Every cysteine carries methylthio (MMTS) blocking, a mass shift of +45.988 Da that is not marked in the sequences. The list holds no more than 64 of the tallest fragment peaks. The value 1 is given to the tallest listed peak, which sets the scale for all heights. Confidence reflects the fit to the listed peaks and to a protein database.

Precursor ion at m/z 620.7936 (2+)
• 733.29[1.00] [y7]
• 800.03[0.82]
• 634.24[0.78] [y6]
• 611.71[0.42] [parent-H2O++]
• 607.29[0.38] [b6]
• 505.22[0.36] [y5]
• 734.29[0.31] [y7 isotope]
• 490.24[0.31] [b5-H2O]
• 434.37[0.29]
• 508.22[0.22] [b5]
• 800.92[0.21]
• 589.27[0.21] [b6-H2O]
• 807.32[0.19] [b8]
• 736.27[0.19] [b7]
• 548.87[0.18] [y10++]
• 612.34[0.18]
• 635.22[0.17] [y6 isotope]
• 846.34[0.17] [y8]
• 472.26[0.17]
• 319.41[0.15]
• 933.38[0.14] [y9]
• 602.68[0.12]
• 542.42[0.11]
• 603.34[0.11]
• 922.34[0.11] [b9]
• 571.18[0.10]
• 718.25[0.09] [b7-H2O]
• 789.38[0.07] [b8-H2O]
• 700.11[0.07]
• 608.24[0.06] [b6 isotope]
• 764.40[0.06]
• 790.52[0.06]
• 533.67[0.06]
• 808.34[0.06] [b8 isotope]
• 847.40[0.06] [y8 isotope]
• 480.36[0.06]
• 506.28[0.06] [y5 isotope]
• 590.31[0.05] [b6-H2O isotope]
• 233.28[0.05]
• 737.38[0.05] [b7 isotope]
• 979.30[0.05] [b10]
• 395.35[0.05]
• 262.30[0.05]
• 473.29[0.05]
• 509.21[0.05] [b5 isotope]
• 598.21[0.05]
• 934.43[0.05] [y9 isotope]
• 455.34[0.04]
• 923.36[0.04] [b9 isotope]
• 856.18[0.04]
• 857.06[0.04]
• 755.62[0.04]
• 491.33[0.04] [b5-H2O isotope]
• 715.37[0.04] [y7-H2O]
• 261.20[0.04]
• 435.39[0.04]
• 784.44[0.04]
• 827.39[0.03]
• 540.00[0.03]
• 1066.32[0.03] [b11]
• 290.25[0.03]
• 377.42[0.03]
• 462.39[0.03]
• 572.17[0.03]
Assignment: GSYSLVEADGSR, 99%
Modified residues: none; Monoisotopic mass: 1239.5731 Da; Share of listed intensity explained: 64%; Bonds covered: 10 of 11; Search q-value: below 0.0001; Protein match: Cuticle protein (BEMITA_LOCUS4210, A0A9P0A675); Organism: Bemisia tabaci; Order not shown by the fragments: G1-S2

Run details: In terms of species, the sample is from Bemisia tabaci. Proteolytic enzyme: trypsin. Spectrometer: LTQ Orbitrap Velos. MS2 resolution: low (0.5 m/z tolerance).